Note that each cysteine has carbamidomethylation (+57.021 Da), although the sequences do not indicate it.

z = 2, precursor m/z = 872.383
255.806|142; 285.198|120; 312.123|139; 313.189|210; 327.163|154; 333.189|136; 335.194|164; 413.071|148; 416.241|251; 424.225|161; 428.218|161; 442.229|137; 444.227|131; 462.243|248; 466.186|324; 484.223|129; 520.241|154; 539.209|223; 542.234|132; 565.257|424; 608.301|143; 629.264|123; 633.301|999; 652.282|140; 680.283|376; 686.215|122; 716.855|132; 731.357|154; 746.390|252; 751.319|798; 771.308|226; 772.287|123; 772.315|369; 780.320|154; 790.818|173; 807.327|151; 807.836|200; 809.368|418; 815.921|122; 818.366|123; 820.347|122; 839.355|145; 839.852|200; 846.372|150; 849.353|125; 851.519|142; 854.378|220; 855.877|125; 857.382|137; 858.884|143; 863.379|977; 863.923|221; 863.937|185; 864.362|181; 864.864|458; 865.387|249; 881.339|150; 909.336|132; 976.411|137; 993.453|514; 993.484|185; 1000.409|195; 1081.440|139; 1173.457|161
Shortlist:
  IAQEVDASCLGNEWK, carrying an aluminium ion in place of three protons (+23.958 Da) at an undetermined site | 90%
Source protein: 40S ribosomal protein S6 (BJG266_LOCUS12333, A0A814Y8U8)
Residues: 32-46
Explained peaks: 333.19 y2+, 462.24 y3+, 633.30 y5+, 746.39 y6+, 993.45 y8+, 780.32 y13++, 313.19 b3+, 442.23 b4+, 680.28 b6+, 751.32 b7+, 444.23 y3-H2O+, 976.41 y8-NH3+, 771.31 y13-H2O++, 807.33 y14-NH3++, 424.23 b4-H2O+, 820.35 b8-H2O+, 863.38 p-H2O++

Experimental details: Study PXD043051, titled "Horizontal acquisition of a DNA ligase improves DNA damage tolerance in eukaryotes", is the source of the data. Species sampled: Adineta vaga. Sample conditions: material: whole animal soluble protein extract. The proteins had been digested by trypsin. The spectra were recorded on timsTOF Pro.